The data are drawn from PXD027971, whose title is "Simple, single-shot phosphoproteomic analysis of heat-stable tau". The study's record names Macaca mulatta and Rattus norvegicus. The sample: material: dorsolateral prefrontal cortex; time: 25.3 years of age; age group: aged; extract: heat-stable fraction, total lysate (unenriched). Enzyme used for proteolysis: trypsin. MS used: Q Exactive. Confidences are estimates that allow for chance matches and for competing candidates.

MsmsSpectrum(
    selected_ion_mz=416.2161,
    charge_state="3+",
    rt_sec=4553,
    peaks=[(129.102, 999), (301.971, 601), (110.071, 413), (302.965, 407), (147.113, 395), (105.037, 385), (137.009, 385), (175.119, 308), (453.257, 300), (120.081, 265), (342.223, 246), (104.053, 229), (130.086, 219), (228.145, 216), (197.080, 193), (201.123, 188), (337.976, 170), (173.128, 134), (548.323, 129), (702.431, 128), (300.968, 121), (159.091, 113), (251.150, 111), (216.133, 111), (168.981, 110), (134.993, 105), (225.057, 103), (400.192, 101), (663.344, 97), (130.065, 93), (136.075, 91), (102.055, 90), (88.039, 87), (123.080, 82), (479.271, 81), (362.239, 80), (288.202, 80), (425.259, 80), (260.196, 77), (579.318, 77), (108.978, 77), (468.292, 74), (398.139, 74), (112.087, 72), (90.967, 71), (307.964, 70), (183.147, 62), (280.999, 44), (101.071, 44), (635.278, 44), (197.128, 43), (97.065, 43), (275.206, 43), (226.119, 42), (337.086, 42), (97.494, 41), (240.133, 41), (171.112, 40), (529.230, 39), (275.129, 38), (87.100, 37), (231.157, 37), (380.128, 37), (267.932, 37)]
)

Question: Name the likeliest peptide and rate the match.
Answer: RAPQMDWSKK [99%]

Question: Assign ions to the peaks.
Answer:
88.039: imm(D)
101.071: imm(Q)
104.053: imm(M)
112.087: imm(R-NH3)
129.102: y1-H2O+
130.086: y1-NH3+
147.113: y1+
159.091: imm(W)
228.145: b2+
275.206: y2+
362.239: y3+
425.259: a4+
453.257: b4+
548.323: y4+
663.344: y5+

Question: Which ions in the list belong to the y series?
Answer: y1, y2, y3, y4 and y5.